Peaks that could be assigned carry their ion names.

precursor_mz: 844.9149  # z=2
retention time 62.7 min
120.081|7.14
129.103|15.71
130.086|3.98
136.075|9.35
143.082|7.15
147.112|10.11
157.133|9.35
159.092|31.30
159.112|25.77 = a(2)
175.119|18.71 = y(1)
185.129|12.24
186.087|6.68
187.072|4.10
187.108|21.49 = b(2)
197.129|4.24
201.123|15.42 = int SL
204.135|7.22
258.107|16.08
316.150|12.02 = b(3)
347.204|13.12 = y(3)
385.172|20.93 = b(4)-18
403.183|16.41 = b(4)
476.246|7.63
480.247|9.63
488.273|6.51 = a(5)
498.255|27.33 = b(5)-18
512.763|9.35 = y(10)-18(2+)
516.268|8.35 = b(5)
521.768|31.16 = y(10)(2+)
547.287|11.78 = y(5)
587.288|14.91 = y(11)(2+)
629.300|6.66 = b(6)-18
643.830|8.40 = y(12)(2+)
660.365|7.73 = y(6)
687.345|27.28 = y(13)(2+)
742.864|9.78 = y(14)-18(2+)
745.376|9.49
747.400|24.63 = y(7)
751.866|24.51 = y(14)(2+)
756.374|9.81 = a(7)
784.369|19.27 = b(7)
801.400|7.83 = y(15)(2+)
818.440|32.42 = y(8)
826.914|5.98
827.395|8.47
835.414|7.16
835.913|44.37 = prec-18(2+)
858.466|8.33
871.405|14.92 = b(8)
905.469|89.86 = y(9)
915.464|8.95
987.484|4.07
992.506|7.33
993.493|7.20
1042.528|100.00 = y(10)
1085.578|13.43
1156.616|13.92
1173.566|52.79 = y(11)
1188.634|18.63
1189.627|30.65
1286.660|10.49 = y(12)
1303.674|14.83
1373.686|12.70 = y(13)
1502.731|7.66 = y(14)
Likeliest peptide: SVESLMHSASIGE(+14.02)ATR
Estimated probability: 75%
Observed mass: 1687.815 Da

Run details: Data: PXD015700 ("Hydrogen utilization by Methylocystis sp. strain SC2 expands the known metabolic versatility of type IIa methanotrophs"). This one is from Methylocystis hydrogenophila. The sample: strain: SC2; material: cells. Proteins were subjected to digestion with trypsin. Acquisition was done on Q Exactive.